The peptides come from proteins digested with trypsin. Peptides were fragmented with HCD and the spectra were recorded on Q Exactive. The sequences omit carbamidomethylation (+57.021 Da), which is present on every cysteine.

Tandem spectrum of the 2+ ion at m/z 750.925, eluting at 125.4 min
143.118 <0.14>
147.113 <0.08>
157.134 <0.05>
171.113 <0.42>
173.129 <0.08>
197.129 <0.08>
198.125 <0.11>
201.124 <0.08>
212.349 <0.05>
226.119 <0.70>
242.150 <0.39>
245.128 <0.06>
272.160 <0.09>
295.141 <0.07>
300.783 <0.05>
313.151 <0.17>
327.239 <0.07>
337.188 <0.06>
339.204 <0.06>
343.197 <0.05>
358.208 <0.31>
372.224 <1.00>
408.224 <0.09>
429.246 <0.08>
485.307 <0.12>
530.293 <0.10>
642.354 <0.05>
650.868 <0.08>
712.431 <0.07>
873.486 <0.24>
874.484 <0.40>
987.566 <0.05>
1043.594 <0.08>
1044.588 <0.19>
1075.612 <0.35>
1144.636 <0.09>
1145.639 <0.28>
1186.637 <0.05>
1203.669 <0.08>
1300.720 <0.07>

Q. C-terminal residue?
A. K, that is, lysine.

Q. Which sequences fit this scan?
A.
* LSPQSIYNLLPQK: almost certain, 99%

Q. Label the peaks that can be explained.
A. y1 147.113 | a2 173.129 | b2 201.124 | int. SPQ-H2O 295.141 | int. SPQ 313.151 | int. LPQ 339.204 | y3 372.224 | b4-H2O 408.224 | y4 485.307 | y11-NH3^2 642.354 | y11^2 650.868 | y6 712.431 | y9 1075.612 | y10-NH3 1186.637 | y10 1203.669 | y11 1300.720

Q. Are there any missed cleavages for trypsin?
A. No missed sites.

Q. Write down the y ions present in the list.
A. y1, y3, y4, y6, y9, y10 and y11.

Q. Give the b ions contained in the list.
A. b2.

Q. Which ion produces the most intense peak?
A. m/z 372.224: y3, the last 3 residues (PQK), charge 1+.